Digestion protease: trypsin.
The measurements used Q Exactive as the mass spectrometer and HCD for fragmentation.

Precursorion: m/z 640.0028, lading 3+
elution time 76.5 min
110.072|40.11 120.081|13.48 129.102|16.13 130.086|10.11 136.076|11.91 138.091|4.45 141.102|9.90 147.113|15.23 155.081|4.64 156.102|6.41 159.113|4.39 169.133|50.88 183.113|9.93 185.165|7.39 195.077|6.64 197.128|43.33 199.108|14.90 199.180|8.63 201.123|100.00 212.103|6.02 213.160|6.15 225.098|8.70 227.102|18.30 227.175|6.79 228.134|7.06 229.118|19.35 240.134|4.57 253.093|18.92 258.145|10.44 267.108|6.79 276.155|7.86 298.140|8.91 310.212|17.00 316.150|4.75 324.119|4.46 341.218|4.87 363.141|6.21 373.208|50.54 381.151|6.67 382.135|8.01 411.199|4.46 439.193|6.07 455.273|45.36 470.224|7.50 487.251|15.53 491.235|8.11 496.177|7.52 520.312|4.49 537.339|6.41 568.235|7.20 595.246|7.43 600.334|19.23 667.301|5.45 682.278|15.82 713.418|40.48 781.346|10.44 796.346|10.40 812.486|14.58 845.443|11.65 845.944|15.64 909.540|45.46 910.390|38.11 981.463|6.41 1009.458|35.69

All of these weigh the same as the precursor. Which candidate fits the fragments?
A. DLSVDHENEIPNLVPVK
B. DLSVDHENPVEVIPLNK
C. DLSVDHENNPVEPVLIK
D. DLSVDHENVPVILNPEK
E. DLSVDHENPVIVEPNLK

Option D: DLSVDHENVPVILNPEK. Matched ions (b and y): 7 for A, 8 for B, 7 for C, 16 for D and 9 for E.

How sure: firm, 99%
Marked peaks: immonium H = 110.072; y1-H2O+ = 129.102; y1-NH3+ = 130.086; y1+ = 147.113; VP-CO internal = 169.133; VI-CO internal = 185.165; VP internal = 197.128; PE-CO internal = 199.108; IL-CO internal = 199.180; a2+ = 201.123; NP internal = 212.103; VI internal = 213.160; DH-CO internal = 225.098; PE internal = 227.102; IL internal = 227.175; LN internal = 228.134; b2+ = 229.118; DH internal = 253.093; y2-H2O+ = 258.145; HE internal = 267.108; y2+ = 276.155; b3-H2O+ = 298.140; PVI internal = 310.212; b3+ = 316.150; ILN internal = 341.218; HEN-H2O internal = 363.141; y3+ = 373.208; HEN internal = 381.151; DHE internal = 382.135; SVDH internal = 439.193; y8++ = 455.273; y4-NH3+ = 470.224; y4+ = 487.251; DHEN internal = 496.177; PVILN internal = 537.339; y5+ = 600.334; b6+ = 667.301; y6+ = 713.418; b7+ = 796.346; y7+ = 812.486; y15++ = 845.443; y15++ iso1 = 845.944; y8+ = 909.540; b8+ = 910.390; a9+ = 981.463; b9+ = 1009.458